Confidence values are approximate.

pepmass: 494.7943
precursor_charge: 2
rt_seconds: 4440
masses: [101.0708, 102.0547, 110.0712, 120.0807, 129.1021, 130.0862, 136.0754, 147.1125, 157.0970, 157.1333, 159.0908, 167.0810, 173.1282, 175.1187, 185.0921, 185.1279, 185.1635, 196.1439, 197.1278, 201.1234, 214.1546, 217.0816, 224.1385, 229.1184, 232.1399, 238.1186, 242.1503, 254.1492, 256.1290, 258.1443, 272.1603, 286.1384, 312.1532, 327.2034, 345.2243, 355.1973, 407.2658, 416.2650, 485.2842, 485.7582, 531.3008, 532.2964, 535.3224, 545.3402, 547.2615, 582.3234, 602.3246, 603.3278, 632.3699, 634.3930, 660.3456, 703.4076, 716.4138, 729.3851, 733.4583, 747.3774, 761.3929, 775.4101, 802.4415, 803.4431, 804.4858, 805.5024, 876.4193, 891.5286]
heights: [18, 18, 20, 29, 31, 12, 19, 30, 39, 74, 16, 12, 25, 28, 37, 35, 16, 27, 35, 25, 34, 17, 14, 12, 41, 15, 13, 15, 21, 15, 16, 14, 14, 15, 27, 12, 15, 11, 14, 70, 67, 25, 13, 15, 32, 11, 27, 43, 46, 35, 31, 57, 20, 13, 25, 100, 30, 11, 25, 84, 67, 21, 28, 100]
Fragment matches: 147.1125 y1, 407.2658 y3, 535.3224 y4, 634.3930 y5, 733.4583 y6, 891.5286 y8, 185.0921 b2, 256.1290 b3, 355.1973 b4, 582.3234 b6, 729.3851 b7, 129.1021 y1-H2O, 130.0862 y1-NH3, 167.0810 b2-H2O, 238.1186 b3-H2O, 157.0970 a2, 327.2034 a4, 258.1443 SAV internal, 101.0708 Q immonium, 120.0807 F immonium
Top hit: PSAVVQFIK
Estimated confidence: very strong
PTMs: none
Molecular formula: C47H77N11O12
Mass error: -1.3 ppm
Bonds covered: 8 of 8
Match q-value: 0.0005
Precursor neutral mass: 987.574 Da

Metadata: Protein digestion was performed with trypsin. Fragmentation: HCD; instrument: Orbitrap Exploris 480.